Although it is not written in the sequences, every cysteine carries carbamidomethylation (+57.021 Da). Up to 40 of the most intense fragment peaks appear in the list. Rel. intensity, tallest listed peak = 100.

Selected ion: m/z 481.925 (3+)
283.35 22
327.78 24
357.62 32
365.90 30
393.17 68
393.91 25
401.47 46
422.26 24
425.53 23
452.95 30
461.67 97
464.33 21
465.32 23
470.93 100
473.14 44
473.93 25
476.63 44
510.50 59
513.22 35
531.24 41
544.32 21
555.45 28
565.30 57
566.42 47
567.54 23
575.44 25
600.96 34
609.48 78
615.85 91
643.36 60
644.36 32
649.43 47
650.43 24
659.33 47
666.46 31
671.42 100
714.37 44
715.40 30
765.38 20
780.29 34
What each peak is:
y4	531.24
y5	659.33
y6^2+	365.90
y7^2+	401.47
y11^2+	609.48
b5	544.32
b6	643.36
b7	714.37
b7^2+	357.62
b8^2+	393.17
b12^2+	649.43
y4-H2O	513.22
b6 iso1	644.36
Call: ILGEMVAAQQQQK
Estimated confidence: secure
Formula: C61H106N18O20S
Intensity explained: 35%
Cleavages seen: 7 of 12
Neutral mass: 1442.753 Da

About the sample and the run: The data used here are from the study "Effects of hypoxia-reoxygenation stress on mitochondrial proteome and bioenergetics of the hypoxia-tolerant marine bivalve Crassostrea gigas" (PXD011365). Organism of origin: Magallana gigas. Digestion protease: trypsin. Note that fragmentation was by CID. Fragment masses are of low resolution, good to about 0.5 m/z.